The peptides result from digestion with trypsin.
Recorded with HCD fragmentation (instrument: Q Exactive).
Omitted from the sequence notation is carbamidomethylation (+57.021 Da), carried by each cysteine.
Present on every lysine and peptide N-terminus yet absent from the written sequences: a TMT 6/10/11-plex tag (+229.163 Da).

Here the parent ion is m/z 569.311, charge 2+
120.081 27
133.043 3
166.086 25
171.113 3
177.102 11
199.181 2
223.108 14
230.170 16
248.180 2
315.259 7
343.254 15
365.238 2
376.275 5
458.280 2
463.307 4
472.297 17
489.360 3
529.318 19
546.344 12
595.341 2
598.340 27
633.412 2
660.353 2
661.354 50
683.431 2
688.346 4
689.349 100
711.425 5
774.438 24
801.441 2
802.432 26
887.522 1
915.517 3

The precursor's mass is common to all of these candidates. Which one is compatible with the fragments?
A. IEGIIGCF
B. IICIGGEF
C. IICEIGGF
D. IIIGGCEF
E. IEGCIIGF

Candidate E.

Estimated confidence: 99%
Fragment annotation: 120.081: imm(F); 133.043: imm(C(cam)); 166.086: y1; 171.113: int IG; 223.108: y2; 230.170: intact tag; 315.259: a1; 343.254: b1; 472.297: b2; 529.318: b3; 661.354: a4; 689.349: b4; 774.438: a5; 802.432: b5; 887.522: a6; 915.517: b6